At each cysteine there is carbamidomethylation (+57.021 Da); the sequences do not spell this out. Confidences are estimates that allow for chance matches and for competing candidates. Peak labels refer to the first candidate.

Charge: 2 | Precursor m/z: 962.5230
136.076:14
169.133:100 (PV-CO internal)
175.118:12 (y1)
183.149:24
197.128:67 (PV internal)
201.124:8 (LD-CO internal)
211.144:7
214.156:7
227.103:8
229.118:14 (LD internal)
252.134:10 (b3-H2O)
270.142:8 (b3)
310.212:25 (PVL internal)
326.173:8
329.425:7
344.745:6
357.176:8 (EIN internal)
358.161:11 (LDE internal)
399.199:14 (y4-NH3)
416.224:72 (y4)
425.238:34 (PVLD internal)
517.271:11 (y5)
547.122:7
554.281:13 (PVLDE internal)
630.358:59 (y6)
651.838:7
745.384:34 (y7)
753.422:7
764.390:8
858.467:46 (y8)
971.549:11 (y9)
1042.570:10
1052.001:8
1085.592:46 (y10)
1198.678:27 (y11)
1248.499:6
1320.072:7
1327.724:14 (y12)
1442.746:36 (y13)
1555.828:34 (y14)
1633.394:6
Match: ATPVLDEINIIDLTPGSR (0.99)
Modified residues: none
Precursor mass error: +0.1 ppm
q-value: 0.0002
Organism: Saccharomyces cerevisiae
Observed mass: 1923.031 Da

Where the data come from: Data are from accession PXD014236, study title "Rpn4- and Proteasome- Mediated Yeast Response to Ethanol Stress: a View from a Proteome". The sample material stems from Saccharomyces cerevisiae. Conditions of this sample: medium: YPD. The protein sample was treated with trypsin for digestion. Measured on Q Exactive HF.